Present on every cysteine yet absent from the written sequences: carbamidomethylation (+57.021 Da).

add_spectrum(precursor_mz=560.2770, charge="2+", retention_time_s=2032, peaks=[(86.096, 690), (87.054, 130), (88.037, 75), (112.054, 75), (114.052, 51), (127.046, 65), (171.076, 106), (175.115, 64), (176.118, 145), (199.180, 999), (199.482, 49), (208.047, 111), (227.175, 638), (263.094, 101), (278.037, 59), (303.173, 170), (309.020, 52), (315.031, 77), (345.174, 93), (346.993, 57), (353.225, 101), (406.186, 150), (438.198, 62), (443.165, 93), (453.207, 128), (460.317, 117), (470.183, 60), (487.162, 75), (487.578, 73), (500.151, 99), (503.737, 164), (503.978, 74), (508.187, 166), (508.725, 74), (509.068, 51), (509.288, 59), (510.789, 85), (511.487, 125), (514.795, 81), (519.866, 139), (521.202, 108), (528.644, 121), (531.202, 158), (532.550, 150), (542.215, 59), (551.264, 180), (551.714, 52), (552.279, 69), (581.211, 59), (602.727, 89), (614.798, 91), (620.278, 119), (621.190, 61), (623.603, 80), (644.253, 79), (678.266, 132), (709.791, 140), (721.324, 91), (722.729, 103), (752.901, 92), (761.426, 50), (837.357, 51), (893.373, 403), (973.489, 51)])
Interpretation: LIGDTVDACR
Probability: 99%
Calculated mass: 1118.5390 Da
Explained intensity: 41%
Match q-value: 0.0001
Protein: Phosphoenolpyruvate synthase (pps1, I3R2P5)
Position in protein: 689-698
Observed mass: 1118.539 Da
Interpreted peaks:
a2: 199.180
immonium L/I: 86.096
b2: 227.175
y8: 893.373
precursor-H2O²⁺: 551.264
y9²⁺: 503.737
y3: 406.186
y5: 620.278
y6: 721.324

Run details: Organism: Haloferax mediterranei ATCC 33500. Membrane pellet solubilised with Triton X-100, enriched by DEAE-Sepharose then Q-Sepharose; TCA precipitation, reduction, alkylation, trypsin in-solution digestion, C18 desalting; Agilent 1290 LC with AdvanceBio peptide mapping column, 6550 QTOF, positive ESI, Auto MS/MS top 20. Experimental condition: strain: R-4 (ATCC 33500); material: membrane fraction (detergent micelles); genotype: wild type; treatment: anaerobic with 50 mM nitrate (denitrifying); time: 6 days anaerobic incubation; medium: 20% salt water with 0.5% yeast extract; extract: Triton X-100 solubilised membrane proteins; method: reversed-phase peptide LC, positive ESI QTOF, Auto MS/MS. Proteolysis: trypsin. MS2 fragmentation method: CID.